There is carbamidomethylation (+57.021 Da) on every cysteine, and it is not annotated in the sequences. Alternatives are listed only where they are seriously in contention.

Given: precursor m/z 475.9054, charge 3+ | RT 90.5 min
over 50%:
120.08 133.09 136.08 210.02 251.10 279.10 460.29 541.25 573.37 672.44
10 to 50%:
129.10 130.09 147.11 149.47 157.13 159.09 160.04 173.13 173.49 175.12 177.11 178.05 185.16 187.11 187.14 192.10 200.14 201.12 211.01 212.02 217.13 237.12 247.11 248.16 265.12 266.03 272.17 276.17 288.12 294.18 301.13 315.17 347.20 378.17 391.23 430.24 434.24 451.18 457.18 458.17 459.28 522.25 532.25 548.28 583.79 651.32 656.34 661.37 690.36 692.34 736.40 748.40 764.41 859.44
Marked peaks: {"y1 +K": 147.11, "y2 +T": 248.16, "y3 +W": 434.24, "y4 +N": 548.28, "y5 +L": 661.37, "y6 +S": 748.40, "b2 +YT": 265.12, "b4 +EG": 451.18, "y1-H2O": 129.10, "y1-NH3": 130.09, "y7-NH3": 859.44, "b2-H2O": 247.11, "b5-H2O": 532.25, "a2": 237.12, "Y immonium": 136.08, "W immonium": 159.09}
Peptide candidates:
#1 YTEGVQSLNWTK	99%
Modifications: none
Precursor error: +0.5 ppm
Share of listed intensity explained: 21%
Cleavages seen: 8 of 11
Order taken from the database: Y1-T2, E3-G4, V5-Q6

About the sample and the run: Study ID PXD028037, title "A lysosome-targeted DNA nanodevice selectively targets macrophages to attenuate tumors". Taxon: Mus musculus. For digestion, trypsin was used. Instrument: Orbitrap Fusion Lumos (fragmentation by HCD).